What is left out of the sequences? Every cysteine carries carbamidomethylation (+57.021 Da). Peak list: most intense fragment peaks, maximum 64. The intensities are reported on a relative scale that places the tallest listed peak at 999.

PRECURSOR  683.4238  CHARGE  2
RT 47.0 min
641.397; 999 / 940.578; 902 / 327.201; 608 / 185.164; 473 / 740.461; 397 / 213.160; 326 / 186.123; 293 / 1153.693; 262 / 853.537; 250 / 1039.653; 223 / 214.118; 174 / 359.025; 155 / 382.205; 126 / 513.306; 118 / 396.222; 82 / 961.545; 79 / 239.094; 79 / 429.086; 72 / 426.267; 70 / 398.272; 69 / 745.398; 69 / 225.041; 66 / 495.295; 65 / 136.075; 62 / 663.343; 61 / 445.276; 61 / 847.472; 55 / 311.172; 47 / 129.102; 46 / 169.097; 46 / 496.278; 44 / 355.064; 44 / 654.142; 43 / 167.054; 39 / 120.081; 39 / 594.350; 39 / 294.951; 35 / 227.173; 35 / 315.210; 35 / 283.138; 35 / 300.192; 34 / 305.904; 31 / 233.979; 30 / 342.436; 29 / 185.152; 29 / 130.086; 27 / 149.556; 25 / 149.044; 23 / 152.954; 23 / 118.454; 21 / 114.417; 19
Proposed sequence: LVNVSLVPVNALK (0.99)
Modified residues: none | Theoretical neutral mass: 1364.8391 Da | Precursor error: -4.5 ppm | Bond coverage: 7 of 12 | Observed mass: 1364.833 Da | Order not shown by the fragments: L1-V2, P8-V9, N10-K13
Annotation: y4 at 445.276, y6 at 641.397, y7 at 740.461, y8 at 853.537, y9 at 940.578, y10 at 1039.653, y11 at 1153.693, b2 at 213.160, b3 at 327.201, b4 at 426.267, b5 at 513.306, y1-H2O at 129.102, y1-NH3 at 130.086, b5-H2O at 495.295, b5-NH3 at 496.278, a2 at 185.164, a4 at 398.272, int(VN-CO) at 186.123, int(VN) at 214.118, int(VSL) at 300.192, int(PVN) at 311.172, int(PVNA) at 382.205

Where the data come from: The origin of the sample is Homo sapiens. Fragmentation type: HCD.